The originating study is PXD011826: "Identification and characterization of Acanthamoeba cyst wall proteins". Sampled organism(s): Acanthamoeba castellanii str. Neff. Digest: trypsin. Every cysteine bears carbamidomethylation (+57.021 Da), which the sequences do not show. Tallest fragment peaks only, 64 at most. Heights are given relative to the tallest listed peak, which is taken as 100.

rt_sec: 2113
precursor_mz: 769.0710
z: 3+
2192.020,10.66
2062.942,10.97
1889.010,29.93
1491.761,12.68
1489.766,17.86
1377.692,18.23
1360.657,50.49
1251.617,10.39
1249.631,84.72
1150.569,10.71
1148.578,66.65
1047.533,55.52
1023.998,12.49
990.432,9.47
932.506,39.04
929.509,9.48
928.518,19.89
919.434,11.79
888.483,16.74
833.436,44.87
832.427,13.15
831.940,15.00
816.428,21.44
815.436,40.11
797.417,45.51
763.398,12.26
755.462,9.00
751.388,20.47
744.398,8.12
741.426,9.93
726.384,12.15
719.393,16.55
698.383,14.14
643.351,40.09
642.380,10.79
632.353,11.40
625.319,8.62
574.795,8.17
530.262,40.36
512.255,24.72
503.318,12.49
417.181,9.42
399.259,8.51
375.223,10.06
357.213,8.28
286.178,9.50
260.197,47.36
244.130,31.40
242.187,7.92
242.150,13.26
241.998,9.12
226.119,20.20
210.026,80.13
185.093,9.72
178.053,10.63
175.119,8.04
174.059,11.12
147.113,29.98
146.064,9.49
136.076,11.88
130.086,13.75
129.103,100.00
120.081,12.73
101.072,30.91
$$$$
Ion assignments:
y1: 147.11
y2: 260.20
y3: 375.22
y4: 503.32
y5: 632.35
y6: 719.39
y7: 833.44
y8: 932.51
y9: 1047.53
y10: 1148.58
y10^2+: 574.80
y11: 1249.63
y11^2+: 625.32
y12: 1377.69
y15^2+: 831.94
y16^2+: 888.48
y17: 1889.01
b1: 174.06
b3: 417.18
b4: 530.26
b5: 643.35
b6: 744.40
b7: 815.44
b8: 928.52
y1-H2O: 129.10
y1-NH3: 130.09
y2-H2O: 242.19
y3-H2O: 357.21
y12-NH3: 1360.66
b4-H2O: 512.26
b6-H2O: 726.38
b7-H2O: 797.42
a1: 146.06
precursor-NH3^3+: 763.40
int. IQ: 242.15
int. DK: 244.13
int. ITA: 286.18
int. LITA: 399.26
imm Q: 101.07
Peptide matches:
* (ac)-MDKLITAIQTTDVNSEKDLK, probability 99%
Mods: acetylation on the N-terminus | Chemical formula: C98H169N25O36S | Error: +1.3 ppm | Share of listed intensity explained: 74% | Cleavages seen: 18 of 19 | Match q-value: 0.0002 | Organism: Acanthamoeba castellanii | Order not fixed by the main ion series: D2-K3